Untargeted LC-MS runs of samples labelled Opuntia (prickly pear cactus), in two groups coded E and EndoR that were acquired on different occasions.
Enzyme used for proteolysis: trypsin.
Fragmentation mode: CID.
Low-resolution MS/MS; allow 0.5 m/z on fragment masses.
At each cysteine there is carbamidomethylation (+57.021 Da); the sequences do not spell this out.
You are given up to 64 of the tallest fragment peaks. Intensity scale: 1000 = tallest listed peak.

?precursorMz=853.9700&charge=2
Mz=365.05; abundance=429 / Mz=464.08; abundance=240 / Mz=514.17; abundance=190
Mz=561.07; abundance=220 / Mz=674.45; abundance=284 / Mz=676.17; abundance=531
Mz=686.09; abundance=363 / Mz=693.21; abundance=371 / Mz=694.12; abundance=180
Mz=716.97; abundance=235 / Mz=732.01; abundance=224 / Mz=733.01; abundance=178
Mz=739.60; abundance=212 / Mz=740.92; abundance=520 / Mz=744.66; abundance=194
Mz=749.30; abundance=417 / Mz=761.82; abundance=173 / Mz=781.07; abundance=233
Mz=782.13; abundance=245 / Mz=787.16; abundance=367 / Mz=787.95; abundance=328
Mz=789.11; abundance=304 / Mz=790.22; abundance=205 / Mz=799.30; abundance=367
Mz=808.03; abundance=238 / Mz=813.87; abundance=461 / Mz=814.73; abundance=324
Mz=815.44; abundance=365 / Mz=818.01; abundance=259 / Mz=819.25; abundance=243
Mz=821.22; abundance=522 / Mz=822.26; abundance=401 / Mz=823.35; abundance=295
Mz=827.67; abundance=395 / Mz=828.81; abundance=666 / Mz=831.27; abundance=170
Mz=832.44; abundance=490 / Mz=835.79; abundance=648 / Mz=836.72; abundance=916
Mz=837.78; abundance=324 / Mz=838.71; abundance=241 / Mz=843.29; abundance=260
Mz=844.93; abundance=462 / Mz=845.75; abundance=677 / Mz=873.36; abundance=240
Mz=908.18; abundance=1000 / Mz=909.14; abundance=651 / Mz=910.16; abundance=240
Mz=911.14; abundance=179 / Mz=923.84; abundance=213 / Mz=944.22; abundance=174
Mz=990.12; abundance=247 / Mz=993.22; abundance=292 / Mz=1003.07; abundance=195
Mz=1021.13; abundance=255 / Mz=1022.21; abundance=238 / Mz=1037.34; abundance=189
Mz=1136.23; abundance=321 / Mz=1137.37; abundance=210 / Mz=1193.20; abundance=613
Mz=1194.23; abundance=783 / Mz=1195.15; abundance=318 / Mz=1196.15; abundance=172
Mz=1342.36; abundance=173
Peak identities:
| m/z | ion |
|---|---|
| 365.05 | y3 |
| 464.08 | y4 |
| 693.21 | y6 |
| 821.22 | y7 |
| 908.18 | y8 |
| 1136.23 | y10 |
| 740.92 | y14++ |
| 514.17 | b5 |
| 686.09 | b7 |
| 799.30 | b8 |
| 844.93 | precursor-H2O++ |
| 694.12 | y6 isotope |
| 909.14 | y8 isotope |
| 1137.37 | y10 isotope |
Likeliest peptide: LLSSLGDLSQTQVFAK
Est. probability: 0.99
Not ruled out: -
Elemental formula: C76H127N19O25; Calculated mass: 1705.9251 Da; Error: +0.2 ppm; Intensity explained: 26%; Backbone bonds with an ion: 9 of 15; Neutral mass: 1705.925 Da